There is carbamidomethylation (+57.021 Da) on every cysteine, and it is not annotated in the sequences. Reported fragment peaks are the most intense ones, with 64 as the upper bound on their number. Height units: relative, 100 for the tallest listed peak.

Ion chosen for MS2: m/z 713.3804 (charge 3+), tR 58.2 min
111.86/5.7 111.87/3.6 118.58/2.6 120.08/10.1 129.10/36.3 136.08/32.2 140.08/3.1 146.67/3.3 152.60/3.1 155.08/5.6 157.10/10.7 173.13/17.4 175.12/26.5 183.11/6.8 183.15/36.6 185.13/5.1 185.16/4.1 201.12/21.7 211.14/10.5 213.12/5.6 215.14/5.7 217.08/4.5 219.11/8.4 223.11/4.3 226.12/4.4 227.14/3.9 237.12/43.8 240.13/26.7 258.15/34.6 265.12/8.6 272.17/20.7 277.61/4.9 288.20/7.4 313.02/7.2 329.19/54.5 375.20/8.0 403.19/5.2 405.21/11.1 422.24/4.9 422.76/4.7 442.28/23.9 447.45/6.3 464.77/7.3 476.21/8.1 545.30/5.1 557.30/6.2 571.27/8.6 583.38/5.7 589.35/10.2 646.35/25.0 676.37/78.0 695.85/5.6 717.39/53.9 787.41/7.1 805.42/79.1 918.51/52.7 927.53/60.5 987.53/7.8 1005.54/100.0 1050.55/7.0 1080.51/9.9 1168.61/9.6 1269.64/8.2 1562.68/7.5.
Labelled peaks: y1 +R = 175.12, y2 +P = 272.17, y3 +G = 329.19, y4 +L = 442.28, y5 +F = 589.35, y6 +S = 676.37, y7 +E = 805.42, y8 +L = 918.51, y9 +S = 1005.54, y10 +Y = 1168.61, y11 +T = 1269.64, y7-H2O = 787.41, y9-H2O = 987.53, a2 = 201.12, internal-GV-CO = 129.10, internal-GP = 155.08, internal-GV = 157.10, internal-ES = 217.08, internal-TY-CO = 237.12, internal-GVT-H2O = 240.13, internal-GVT = 258.15, internal-TY = 265.12, internal-SFLG = 405.21, imm F = 120.08, imm Y = 136.08
Proposed peptide: EVEQVKGVTYSLESFLGPR [90%]
Formula: C96H152N24O31
Mass error: +6.5 ppm
Share of listed intensity explained: 65%
Bonds covered: 11 of 18
Source protein: Phosphatidylserine decarboxylase proenzyme, mitochondrial (PISD, Q9UG56)
Protein's organism: Homo sapiens
Order not fixed by the main ion series: E1-V8

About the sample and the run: The sample was sourced from Homo sapiens. MS2 fragmentation method: HCD.